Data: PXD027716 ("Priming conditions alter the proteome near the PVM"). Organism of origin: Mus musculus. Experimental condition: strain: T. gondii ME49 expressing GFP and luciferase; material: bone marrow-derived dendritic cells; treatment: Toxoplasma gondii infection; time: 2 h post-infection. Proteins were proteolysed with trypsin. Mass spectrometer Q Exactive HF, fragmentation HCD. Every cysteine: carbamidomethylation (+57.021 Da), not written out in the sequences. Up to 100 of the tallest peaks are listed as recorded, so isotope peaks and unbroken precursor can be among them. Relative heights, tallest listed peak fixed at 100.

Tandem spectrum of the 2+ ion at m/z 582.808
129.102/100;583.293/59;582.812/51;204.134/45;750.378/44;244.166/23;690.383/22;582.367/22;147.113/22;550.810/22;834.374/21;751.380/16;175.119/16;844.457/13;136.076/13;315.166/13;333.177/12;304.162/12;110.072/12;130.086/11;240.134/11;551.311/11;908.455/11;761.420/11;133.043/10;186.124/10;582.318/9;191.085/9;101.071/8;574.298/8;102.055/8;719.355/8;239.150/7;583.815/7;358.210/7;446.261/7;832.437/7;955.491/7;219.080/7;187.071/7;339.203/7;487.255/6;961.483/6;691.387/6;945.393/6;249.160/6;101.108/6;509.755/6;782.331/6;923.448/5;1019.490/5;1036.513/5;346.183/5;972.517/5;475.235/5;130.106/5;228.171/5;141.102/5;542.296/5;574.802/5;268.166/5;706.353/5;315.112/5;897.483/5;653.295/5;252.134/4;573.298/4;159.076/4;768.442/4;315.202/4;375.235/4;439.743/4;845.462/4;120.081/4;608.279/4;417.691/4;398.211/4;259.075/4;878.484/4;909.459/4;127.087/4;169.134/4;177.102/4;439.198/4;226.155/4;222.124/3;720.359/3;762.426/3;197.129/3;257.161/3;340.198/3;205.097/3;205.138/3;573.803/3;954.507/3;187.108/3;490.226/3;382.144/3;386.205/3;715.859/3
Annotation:
147.113 → y_1 +K
204.134 → y_2 +G
333.177 → y_3 +E
446.261 → y_4 +L
690.383 → y_6 +PF
761.420 → y_7 +A
908.455 → y_8 +M(ox)
1036.513 → y_9 +Q
257.161 → b_2 +KQ
475.235 → b_4 +M(ox)A
719.355 → b_6 +PF
832.437 → b_7 +L
961.483 → b_8 +E
509.755 → b_9^2 +G
129.102 → y_1-H2O
130.086 → y_1-NH3
186.124 → y_2-H2O
187.108 → y_2-NH3
315.166 → y_3-H2O
844.457 → y_8-CH4SO
972.517 → y_9-CH4SO
1019.490 → y_9-NH3
239.150 → b_2-H2O
240.134 → b_2-NH3
340.198 → b_3-CH4SO
768.442 → b_7-CH4SO
897.483 → b_8-CH4SO
954.507 → b_9-CH4SO
101.108 → a_1
550.810 → prec-CH4SO^2
574.298 → prec-NH3^2
582.812 → prec^2
358.210 → internal PFL
487.255 → internal PFLE
101.071 → imm Q
102.055 → imm E
120.081 → imm F
130.106 → y_1-H2O iso1
205.138 → y_2 iso1
551.311 → prec-CH4SO^2 iso1
574.802 → prec-NH3^2 iso1
691.387 → y_6 iso1
720.359 → b_6 iso1
762.426 → y_7 iso1
845.462 → y_8-CH4SO iso1
909.459 → y_8 iso1
Leading candidate: KQM(ox)APFLEGK
Conf.: confident
Alternatives: -
Mods: oxidation on M3
Chemical formula: C52H85N13O15S
Theoretical neutral mass: 1163.6009 Da
Explained intensity: 54%
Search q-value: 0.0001
Taxon: Mus musculus
Measured neutral mass: 1163.601 Da